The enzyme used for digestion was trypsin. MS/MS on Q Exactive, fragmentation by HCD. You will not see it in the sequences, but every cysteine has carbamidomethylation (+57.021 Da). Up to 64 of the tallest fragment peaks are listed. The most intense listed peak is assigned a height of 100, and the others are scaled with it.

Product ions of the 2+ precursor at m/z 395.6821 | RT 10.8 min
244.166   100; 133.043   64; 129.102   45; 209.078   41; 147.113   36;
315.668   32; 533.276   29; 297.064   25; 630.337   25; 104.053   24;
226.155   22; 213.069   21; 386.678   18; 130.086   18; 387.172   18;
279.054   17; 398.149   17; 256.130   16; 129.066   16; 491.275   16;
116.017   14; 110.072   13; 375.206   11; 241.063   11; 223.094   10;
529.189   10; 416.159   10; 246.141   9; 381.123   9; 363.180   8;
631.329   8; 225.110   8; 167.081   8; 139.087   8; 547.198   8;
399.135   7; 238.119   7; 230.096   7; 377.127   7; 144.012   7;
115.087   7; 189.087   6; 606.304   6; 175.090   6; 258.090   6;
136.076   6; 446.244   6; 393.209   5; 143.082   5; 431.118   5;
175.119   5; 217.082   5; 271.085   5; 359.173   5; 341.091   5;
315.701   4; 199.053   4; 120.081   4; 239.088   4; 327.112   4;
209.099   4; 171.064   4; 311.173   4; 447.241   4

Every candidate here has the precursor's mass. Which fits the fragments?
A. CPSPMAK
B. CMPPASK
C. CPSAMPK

It is C, CPSAMPK. b and y ions that find a matching peak: 6 for A, 3 for B and 9 for C.

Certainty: 0.99
Fragment assignments: 104.053 -> Imm-M; 129.102 -> y1-H2O; 130.086 -> y1-NH3; 133.043 -> a1; 147.113 -> y1; 226.155 -> y2-H2O; 230.096 -> a2; 238.119 -> internal-PSA-H2O; 244.166 -> y2; 256.130 -> internal-PSA; 258.090 -> b2; 315.668 -> y6^2+; 327.112 -> b3-H2O; 375.206 -> y3; 386.678 -> precursor-H2O^2+; 387.172 -> precursor-NH3^2+; 398.149 -> b4-H2O; 416.159 -> b4; 446.244 -> y4; 529.189 -> b5-H2O; 533.276 -> y5; 547.198 -> b5